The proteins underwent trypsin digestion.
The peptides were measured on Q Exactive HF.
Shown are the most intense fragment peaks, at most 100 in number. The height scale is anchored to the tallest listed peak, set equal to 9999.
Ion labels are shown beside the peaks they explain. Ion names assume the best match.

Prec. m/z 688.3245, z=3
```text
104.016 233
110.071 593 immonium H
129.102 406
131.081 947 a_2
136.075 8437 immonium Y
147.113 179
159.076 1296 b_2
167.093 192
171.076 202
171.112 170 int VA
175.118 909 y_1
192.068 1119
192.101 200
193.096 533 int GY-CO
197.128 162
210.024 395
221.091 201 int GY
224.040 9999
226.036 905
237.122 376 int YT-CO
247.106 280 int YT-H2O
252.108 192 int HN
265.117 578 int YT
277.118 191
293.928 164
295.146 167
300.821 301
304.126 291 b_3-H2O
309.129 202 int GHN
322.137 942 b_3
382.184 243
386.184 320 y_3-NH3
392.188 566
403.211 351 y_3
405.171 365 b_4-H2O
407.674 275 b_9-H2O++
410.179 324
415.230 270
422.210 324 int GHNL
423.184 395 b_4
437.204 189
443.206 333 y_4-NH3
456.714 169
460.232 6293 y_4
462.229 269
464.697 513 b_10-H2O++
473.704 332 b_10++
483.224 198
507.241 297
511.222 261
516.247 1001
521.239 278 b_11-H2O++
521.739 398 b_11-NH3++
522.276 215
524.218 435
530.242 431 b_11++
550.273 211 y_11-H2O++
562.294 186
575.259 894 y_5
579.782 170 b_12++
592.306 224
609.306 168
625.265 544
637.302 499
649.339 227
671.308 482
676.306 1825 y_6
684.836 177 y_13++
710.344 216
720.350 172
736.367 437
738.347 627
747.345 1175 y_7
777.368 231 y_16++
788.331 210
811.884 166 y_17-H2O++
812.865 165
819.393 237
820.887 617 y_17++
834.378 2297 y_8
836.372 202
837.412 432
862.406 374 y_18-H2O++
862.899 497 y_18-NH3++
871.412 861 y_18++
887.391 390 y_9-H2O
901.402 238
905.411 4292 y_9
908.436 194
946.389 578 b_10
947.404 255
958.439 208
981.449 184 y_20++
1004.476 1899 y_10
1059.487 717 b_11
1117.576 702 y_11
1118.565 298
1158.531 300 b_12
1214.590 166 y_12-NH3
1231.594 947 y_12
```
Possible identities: {"TGYTSGAGHNLVASATDGPMR": "99%"}
Modifications: none | Elemental formula: C85H135N27O31S | Theoretical neutral mass: 2061.9538 Da | Precursor mass error: -1.0 ppm | Bonds covered: 17 of 20 | Neutral mass: 2061.952 Da